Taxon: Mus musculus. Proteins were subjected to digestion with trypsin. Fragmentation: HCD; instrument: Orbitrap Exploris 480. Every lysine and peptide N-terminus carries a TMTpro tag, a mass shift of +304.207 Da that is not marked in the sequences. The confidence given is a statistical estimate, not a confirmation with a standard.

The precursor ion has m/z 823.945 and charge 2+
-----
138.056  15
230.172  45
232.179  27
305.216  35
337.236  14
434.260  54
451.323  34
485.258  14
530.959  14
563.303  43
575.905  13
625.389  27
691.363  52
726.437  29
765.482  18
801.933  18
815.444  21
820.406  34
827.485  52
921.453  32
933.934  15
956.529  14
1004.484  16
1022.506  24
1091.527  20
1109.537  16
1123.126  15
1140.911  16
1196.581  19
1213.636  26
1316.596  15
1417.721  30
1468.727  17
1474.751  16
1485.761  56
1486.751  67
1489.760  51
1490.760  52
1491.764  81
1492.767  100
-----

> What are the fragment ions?
451.32 y1+, 625.39 y3+, 726.44 y4+, 827.49 y5+, 956.53 y6+, 1213.64 y8+, 434.26 b1+, 563.30 b2+, 691.36 b3+, 820.41 b4+, 921.45 b5+, 1022.51 b6+, 1109.54 b7+, 1004.48 b6-H2O+, 1091.53 b7-H2O+, 305.22 whole tag

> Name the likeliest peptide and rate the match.
EEQETTSSK
Probability: 99%

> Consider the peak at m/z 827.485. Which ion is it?
The annotation at m/z 827.485 is y5+, which stands for the last 5 residues (TTSSK), charge 1+.

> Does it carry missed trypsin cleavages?
It has none.

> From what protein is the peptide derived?
Nucleoprotein TPR (Tpr, F6ZDS4), residues 641 to 649.